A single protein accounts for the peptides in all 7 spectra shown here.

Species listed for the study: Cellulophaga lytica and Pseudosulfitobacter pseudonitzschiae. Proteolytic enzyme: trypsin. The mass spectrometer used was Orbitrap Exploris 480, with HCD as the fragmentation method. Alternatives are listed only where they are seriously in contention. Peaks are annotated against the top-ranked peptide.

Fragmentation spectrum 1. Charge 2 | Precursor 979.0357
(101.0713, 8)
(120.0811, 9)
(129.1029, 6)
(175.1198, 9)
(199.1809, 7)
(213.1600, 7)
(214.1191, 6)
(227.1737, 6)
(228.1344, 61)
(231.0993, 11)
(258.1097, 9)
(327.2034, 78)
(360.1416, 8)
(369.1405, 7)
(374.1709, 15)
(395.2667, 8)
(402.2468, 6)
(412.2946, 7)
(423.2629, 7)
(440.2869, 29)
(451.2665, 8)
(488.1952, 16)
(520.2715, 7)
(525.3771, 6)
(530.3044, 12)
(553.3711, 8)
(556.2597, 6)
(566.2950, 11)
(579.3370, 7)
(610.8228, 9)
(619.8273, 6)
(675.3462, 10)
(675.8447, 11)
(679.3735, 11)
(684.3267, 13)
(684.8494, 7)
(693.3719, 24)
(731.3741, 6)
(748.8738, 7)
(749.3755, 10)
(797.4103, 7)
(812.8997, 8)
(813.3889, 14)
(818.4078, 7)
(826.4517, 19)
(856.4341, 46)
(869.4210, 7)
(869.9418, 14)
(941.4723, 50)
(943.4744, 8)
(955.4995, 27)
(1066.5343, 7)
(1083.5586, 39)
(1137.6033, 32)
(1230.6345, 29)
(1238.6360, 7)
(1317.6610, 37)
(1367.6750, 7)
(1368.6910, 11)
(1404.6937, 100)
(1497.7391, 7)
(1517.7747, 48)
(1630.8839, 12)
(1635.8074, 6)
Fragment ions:
m/z 101.0713: Q immonium
m/z 120.0811: F immonium
m/z 175.1198: y1
m/z 199.1809: int LL-CO
m/z 213.1600: int VL
m/z 214.1191: int NV
m/z 227.1737: int LL
m/z 228.1344: b2
m/z 327.2034: b3
m/z 402.2468: y3
m/z 412.2946: a4
m/z 423.2629: b4-NH3
m/z 440.2869: b4
m/z 525.3771: a5
m/z 530.3044: y4
m/z 553.3711: b5
m/z 693.3719: y5
m/z 856.4341: y6
m/z 955.4995: y7
m/z 1066.5343: y8-NH3
m/z 1083.5586: y8
m/z 1230.6345: y9
m/z 1317.6610: y10
m/z 1404.6937: y11
m/z 1517.7747: y12
Proposed sequence: LNVLLSSFQVYYQNLR [99%]

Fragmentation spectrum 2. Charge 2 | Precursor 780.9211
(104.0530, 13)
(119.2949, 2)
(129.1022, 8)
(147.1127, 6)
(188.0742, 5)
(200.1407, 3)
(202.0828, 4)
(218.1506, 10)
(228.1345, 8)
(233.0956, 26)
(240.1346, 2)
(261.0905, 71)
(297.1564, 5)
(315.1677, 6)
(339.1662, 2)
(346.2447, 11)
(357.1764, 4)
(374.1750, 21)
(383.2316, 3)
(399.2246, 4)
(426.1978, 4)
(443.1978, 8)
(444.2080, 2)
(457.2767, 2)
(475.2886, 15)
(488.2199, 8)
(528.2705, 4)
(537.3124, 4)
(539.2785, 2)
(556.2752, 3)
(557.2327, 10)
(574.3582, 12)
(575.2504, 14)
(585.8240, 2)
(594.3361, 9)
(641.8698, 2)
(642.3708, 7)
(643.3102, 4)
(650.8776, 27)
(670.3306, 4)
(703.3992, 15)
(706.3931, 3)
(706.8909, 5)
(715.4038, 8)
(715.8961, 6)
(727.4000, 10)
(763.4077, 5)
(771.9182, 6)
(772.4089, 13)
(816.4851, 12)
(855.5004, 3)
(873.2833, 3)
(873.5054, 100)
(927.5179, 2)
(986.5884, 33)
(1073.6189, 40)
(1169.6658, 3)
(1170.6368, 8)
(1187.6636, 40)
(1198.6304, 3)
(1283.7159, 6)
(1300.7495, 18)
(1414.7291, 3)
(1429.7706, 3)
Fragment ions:
m/z 104.0530: M immonium
m/z 129.1022: y1-H2O
m/z 147.1127: y1
m/z 200.1407: y2-H2O
m/z 202.0828: int NS
m/z 218.1506: y2
m/z 228.1345: int LN
m/z 233.0956: a2
m/z 261.0905: b2
m/z 297.1564: int LNS-H2O
m/z 315.1677: int LNS
m/z 339.1662: int ELN-H2O
m/z 346.2447: y3
m/z 357.1764: int ELN
m/z 374.1750: b3
m/z 399.2246: int GLEV
m/z 444.2080: int ELNS
m/z 457.2767: y4-H2O
m/z 475.2886: y4
m/z 488.2199: b4
m/z 537.3124: y10++
m/z 574.3582: y5
m/z 575.2504: b5
m/z 585.8240: y11-NH3++
m/z 594.3361: y11++
m/z 641.8698: y12-H2O++
m/z 642.3708: y12-NH3++
m/z 650.8776: y12++
m/z 670.3306: b6-H2O
m/z 703.3992: y6
m/z 706.3931: y13-H2O++
m/z 706.8909: y13-NH3++
m/z 715.4038: y13++
m/z 771.9182: parent-H2O++
m/z 772.4089: parent-NH3++
m/z 816.4851: y7
m/z 855.5004: y8-H2O
m/z 873.5054: y8
m/z 986.5884: y9
m/z 1073.6189: y10
m/z 1170.6368: y11-NH3
m/z 1187.6636: y11
m/z 1283.7159: y12-NH3
m/z 1300.7495: y12
m/z 1414.7291: b13
Proposed sequence: MELNSIGLEVEKAK [99%]

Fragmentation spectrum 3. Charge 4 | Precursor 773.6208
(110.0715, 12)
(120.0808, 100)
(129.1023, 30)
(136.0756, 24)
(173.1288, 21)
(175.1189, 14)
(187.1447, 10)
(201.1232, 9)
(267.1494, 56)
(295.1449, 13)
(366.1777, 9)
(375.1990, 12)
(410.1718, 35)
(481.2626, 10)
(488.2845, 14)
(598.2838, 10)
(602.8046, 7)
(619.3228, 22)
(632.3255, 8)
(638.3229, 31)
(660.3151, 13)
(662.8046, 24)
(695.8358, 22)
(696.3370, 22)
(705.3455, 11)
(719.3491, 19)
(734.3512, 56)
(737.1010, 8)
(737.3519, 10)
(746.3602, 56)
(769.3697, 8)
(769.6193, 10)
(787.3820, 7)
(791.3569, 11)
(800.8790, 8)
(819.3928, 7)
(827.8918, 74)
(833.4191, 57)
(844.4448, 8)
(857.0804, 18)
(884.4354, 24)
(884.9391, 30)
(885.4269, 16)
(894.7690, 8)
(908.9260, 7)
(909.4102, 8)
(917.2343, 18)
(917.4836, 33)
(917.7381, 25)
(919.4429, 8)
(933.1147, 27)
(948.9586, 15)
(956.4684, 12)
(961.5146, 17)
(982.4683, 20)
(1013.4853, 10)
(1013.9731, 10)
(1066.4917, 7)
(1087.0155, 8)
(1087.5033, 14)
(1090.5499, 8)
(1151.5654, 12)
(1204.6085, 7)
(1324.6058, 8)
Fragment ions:
m/z 110.0715: H immonium
m/z 120.0808: F immonium
m/z 136.0756: Y immonium
m/z 175.1189: y1
m/z 267.1494: a2
m/z 295.1449: b2
m/z 366.1777: int DLH
m/z 375.1990: y3
m/z 410.1718: b3
m/z 481.2626: y8++
m/z 488.2845: y4
m/z 598.2838: b9++
m/z 602.8046: y10++
m/z 619.3228: y5
m/z 638.3229: y11++
m/z 660.3151: b5
m/z 662.8046: b10++
m/z 695.8358: y12++
m/z 696.3370: y12++ isotope
m/z 719.3491: b11++
m/z 734.3512: y6
m/z 737.3519: y13-H2O++
m/z 746.3602: y13++
m/z 769.3697: parent-NH3++++
m/z 769.6193: parent-NH3++++ isotope
m/z 791.3569: b6
m/z 800.8790: b12++
m/z 827.8918: y14++
m/z 833.4191: y7
m/z 857.0804: y21+++
m/z 884.4354: y15++
m/z 884.9391: y15++ isotope
m/z 894.7690: y22+++
m/z 908.9260: b14++
m/z 919.4429: b7
m/z 933.1147: y23+++
m/z 948.9586: y16++
m/z 961.5146: y8
m/z 1013.4853: y17++
m/z 1087.0155: y18++
m/z 1090.5499: y9
m/z 1204.6085: y10
m/z 1324.6058: b10
Proposed sequence: FFDLHMKFEELYTDANEKVDMIAER [99%]

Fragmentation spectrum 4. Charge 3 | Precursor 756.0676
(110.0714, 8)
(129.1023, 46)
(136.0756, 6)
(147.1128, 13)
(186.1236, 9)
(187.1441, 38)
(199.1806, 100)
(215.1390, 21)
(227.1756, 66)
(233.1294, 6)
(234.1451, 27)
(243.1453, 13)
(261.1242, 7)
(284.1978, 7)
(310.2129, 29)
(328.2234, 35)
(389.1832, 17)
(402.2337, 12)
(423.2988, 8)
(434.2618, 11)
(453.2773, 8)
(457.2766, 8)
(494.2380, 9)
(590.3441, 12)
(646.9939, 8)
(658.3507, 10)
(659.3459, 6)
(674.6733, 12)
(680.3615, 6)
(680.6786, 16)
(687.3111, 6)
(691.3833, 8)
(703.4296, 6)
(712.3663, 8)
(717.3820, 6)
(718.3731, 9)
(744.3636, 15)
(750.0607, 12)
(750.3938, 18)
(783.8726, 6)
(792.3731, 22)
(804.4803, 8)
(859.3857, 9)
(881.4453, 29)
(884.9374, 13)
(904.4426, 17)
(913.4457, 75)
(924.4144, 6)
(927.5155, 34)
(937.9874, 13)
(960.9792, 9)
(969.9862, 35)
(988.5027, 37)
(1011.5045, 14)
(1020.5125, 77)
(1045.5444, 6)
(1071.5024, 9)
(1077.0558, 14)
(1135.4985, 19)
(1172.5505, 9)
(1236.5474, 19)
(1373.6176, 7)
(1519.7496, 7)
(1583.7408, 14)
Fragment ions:
m/z 110.0714: H immonium
m/z 129.1023: y1-H2O
m/z 136.0756: Y immonium
m/z 147.1128: y1
m/z 186.1236: int GK
m/z 187.1441: int LT-CO
m/z 199.1806: a2
m/z 215.1390: int LT
m/z 227.1756: b2
m/z 234.1451: y2
m/z 243.1453: int GGK
m/z 310.2129: b3-H2O
m/z 328.2234: b3
m/z 423.2988: b4-H2O
m/z 434.2618: y4
m/z 646.9939: y17+++
m/z 680.3615: y6-CH4SO
m/z 680.6786: y18+++
m/z 687.3111: y11++
m/z 718.3731: y19+++
m/z 744.3636: y6
m/z 750.0607: parent-H2O+++
m/z 750.3938: parent-NH3+++
m/z 792.3731: y13++
m/z 859.3857: y7
m/z 881.4453: y16-CH4SO++
m/z 884.9374: y15++
m/z 904.4426: y16-H2O++
m/z 913.4457: y16++
m/z 937.9874: y17-CH4SO++
m/z 960.9792: y17-H2O++
m/z 969.9862: y17++
m/z 1011.5045: y18-H2O++
m/z 1020.5125: y18++
m/z 1071.5024: y9-CH4SO
m/z 1077.0558: y19++
m/z 1135.4985: y9
m/z 1172.5505: y10-CH4SO
m/z 1236.5474: y10
m/z 1373.6176: y11
m/z 1519.7496: y13-CH4SO
m/z 1583.7408: y13
Proposed sequence: ILTLGGKPLHTFEDYM(+15.99)SISK [99%]

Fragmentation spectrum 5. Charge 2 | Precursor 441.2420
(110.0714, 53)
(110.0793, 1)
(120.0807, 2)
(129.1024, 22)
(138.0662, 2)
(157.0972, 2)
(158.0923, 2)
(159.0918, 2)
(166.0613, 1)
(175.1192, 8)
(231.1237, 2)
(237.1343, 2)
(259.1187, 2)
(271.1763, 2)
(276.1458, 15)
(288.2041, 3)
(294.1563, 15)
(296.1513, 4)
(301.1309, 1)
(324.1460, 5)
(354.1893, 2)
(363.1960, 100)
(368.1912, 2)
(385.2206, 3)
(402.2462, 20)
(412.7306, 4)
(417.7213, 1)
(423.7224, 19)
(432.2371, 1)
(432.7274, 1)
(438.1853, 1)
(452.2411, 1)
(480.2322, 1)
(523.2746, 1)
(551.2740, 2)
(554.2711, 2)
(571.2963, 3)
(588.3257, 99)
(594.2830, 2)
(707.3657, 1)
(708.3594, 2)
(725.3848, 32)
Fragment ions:
m/z 110.0714: H immonium
m/z 129.1024: a2
m/z 157.0972: b2
m/z 158.0923: y1-NH3
m/z 159.0918: W immonium
m/z 175.1192: y1
m/z 237.1343: int VH
m/z 271.1763: y2-NH3
m/z 276.1458: b3-H2O
m/z 288.2041: y2
m/z 294.1563: b3
m/z 296.1513: int HW-CO
m/z 301.1309: int WN
m/z 324.1460: int HW
m/z 354.1893: b6++
m/z 363.1960: y5++
m/z 385.2206: y3-NH3
m/z 402.2462: y3
m/z 412.7306: y6++
m/z 432.2371: parent-H2O++
m/z 432.7274: parent-NH3++
m/z 438.1853: int HWN
m/z 452.2411: a4
m/z 480.2322: b4
m/z 551.2740: int HWNI
m/z 571.2963: y4-NH3
m/z 588.3257: y4
m/z 594.2830: b5
m/z 707.3657: b6
m/z 708.3594: y5-NH3
m/z 725.3848: y5
Proposed sequence: GVHWNIR [99%]

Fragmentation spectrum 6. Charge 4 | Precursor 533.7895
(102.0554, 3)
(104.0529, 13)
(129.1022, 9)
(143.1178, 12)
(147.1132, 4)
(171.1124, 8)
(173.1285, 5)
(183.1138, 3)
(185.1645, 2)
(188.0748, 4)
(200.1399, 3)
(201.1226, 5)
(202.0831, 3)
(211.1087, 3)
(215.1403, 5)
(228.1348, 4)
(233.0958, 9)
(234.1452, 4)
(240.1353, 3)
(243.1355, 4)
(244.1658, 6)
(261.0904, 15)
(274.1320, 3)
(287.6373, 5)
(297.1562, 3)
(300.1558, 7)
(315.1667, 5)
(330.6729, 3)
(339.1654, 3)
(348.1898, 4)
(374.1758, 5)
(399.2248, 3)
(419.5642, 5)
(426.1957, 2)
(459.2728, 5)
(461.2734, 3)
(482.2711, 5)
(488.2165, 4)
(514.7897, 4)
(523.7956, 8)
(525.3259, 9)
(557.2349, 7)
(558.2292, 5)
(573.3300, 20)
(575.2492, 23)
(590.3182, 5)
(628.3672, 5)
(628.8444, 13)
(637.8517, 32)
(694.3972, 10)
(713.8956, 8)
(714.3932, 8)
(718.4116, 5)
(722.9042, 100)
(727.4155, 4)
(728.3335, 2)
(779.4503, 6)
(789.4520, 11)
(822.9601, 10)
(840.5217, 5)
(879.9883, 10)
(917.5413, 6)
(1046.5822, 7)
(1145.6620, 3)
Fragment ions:
m/z 102.0554: E immonium
m/z 104.0529: M immonium
m/z 129.1022: y1-H2O
m/z 143.1178: int IG-CO
m/z 147.1132: y1
m/z 171.1124: int IG
m/z 173.1285: int SI-CO
m/z 183.1138: int SI-H2O
m/z 200.1399: int KA
m/z 201.1226: int SI
m/z 202.0831: int NS
m/z 215.1403: int EL-CO
m/z 228.1348: int LN
m/z 233.0958: a2
m/z 234.1452: y2
m/z 243.1355: int EL
m/z 261.0904: b2
m/z 297.1562: int LNS-H2O
m/z 300.1558: int GLE
m/z 315.1667: int LNS
m/z 348.1898: y3
m/z 374.1758: b3
m/z 399.2248: int GLEV
m/z 459.2728: y8++
m/z 461.2734: y4
m/z 482.2711: y13+++
m/z 488.2165: b4
m/z 514.7897: y9-H2O++
m/z 523.7956: y9++
m/z 557.2349: b5-H2O
m/z 558.2292: b5-NH3
m/z 573.3300: y10++
m/z 575.2492: b5
m/z 590.3182: y5
m/z 628.8444: y11-H2O++
m/z 637.8517: y11++
m/z 694.3972: y12++
m/z 713.8956: y13-H2O++
m/z 714.3932: y13-NH3++
m/z 718.4116: y6
m/z 722.9042: y13++
m/z 728.3335: b7-NH3
m/z 779.4503: y14++
m/z 789.4520: y7
m/z 822.9601: y15++
m/z 879.9883: y16++
m/z 917.5413: y8
m/z 1046.5822: y9
m/z 1145.6620: y10
Proposed sequence: MELNSIGLEVEKAKELNSK [99%]

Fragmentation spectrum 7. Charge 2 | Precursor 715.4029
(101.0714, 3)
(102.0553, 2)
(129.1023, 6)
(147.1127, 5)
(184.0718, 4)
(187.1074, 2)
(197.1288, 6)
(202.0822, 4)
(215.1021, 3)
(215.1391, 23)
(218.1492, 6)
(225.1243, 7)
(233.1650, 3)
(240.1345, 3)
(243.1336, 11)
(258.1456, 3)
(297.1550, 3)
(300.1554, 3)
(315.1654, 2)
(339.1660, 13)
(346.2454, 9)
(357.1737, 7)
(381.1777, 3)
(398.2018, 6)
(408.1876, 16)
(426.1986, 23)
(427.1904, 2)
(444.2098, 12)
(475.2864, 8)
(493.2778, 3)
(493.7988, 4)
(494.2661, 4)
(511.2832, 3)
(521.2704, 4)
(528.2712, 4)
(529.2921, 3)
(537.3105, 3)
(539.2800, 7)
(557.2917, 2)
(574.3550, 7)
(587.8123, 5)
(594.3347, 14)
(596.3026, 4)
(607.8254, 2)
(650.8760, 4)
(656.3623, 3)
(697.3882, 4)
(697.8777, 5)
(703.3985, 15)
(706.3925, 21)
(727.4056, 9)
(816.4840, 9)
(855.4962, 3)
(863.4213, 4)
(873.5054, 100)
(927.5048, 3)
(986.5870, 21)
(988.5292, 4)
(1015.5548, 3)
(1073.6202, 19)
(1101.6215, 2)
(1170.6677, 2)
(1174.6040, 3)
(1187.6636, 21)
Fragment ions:
m/z 102.0553: a1
m/z 129.1023: y1-H2O
m/z 147.1127: y1
m/z 184.0718: int NS-H2O
m/z 202.0822: int NS
m/z 215.1391: a2
m/z 218.1492: y2
m/z 225.1243: b2-H2O
m/z 240.1345: int EK-H2O
m/z 243.1336: b2
m/z 258.1456: int EK
m/z 297.1550: int LNS-H2O
m/z 300.1554: int GLE
m/z 315.1654: int LNS
m/z 339.1660: b3-H2O
m/z 346.2454: y3
m/z 357.1737: b3
m/z 426.1986: b4-H2O
m/z 444.2098: b4
m/z 475.2864: y4
m/z 493.7988: y9++
m/z 537.3105: y10++
m/z 539.2800: b5-H2O
m/z 557.2917: b5
m/z 574.3550: y5
m/z 594.3347: y11++
m/z 596.3026: b6-H2O
m/z 650.8760: y12++
m/z 703.3985: y6
m/z 706.3925: parent-H2O++
m/z 727.4056: b7
m/z 816.4840: y7
m/z 855.4962: y8-H2O
m/z 873.5054: y8
m/z 986.5870: y9
m/z 1073.6202: y10
m/z 1187.6636: y11
Proposed sequence: ELNSIGLEVEKAK [99%]

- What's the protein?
  Ferritin Dps family protein (Celly_2509, F0RI45, Cellulophaga lytica).

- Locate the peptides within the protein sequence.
  MELNSIGLEVEKAK (1-14), MELNSIGLEVEKAKELNSK (1-19), ELNSIGLEVEKAK (2-14), LNVLLSSFQVYYQNLR (20-35), GVHWNIR (36-42), FFDLHMKFEELYTDANEKVDMIAER (46-70), ILTLGGKPLHTFEDYMSISK (71-90).

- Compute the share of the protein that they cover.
  In residues: 87 of 157, or 55%.